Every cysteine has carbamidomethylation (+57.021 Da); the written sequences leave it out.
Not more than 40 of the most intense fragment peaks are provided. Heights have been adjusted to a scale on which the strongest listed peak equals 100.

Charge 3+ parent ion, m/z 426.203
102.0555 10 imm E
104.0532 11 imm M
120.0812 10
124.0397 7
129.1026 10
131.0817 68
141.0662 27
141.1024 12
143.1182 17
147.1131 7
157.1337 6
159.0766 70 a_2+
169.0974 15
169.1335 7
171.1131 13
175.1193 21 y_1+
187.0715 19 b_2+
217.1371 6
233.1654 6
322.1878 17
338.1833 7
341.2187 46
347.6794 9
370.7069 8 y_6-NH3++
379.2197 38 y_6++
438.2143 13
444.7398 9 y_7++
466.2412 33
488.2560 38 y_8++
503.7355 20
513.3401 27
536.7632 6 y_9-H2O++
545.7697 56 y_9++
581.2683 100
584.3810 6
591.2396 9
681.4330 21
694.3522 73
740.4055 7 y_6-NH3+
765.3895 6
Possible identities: {"GEDSMPESLRR": "high"}
PTMs: none | Elemental formula: C50H85N17O20S | Matched intensity: 33% | Species: Mus musculus | Neutral mass: 1275.587 Da | Order not fixed by the main ion series: G1-E2, P6-R10
Apparently also in the isolation window: SALDQYR (2+), giving 338.1833: y_2+, 466.2412: y_3+, 581.2683: y_4+, 694.3522: y_5+, 765.3895: y_6+

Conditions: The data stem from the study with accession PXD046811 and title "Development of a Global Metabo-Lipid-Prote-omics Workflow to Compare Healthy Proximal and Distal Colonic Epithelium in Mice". Species: Mus musculus. Enzyme used for proteolysis: trypsin. Tandem mass spectra were obtained on Q Exactive HF-X by means of HCD fragmentation.